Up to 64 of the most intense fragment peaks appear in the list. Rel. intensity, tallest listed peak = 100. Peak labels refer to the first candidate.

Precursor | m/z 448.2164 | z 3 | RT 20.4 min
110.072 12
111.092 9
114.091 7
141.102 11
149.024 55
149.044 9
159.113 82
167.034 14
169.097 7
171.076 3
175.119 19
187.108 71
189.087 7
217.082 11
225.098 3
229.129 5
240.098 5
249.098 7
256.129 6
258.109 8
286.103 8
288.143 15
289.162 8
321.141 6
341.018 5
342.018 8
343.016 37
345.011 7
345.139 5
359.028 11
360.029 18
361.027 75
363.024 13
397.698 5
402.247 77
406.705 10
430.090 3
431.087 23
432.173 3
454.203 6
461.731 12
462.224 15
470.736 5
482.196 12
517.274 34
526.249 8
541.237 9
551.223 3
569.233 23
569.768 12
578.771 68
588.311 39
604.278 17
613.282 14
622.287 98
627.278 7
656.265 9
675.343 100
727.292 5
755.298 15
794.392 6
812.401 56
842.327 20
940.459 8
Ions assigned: y1 +R = 175.119; y2 +N = 289.162; y3 +L = 402.247; y4 +D = 517.274; y5 +A = 588.311; y6 +S = 675.343; y7 +H = 812.401; y7^2 = 406.705; y8 +Q = 940.459; y8^2 = 470.736; y10^2 +SE = 578.771; y11^2 +S = 622.287; b2 +VS = 187.108; y7-H2O = 794.392; y7-H2O^2 = 397.698; y8-H2O^2 = 461.731; y8-NH3^2 = 462.224; y9-H2O^2 = 526.249; y10-H2O^2 = 569.768; y11-H2O^2 = 613.282; b2-H2O = 169.097; b3-H2O = 256.129; a2 = 159.113; SE-CO internal = 189.087; SE internal = 217.082; HS internal = 225.098; EQ-H2O internal = 240.098; EQ internal = 258.109; SEQ internal = 345.139; SSEQ internal = 432.173; imm(H) = 110.072
Possible sequences:
1. VSSEQHSADLNR | 99%
Modified residues: none | Formula: C53H87N19O22 | Theoretical neutral mass: 1341.6273 Da | Matched intensity: 63% | Bond coverage: 10 of 11 | From protein: Tyrosine-protein phosphatase non-receptor type 12 (PTPN12, Q05209) | Location: 396-407 | Order not fixed by the main ion series: S3-E4

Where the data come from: Sample from Homo sapiens. Acquired with HCD fragmentation.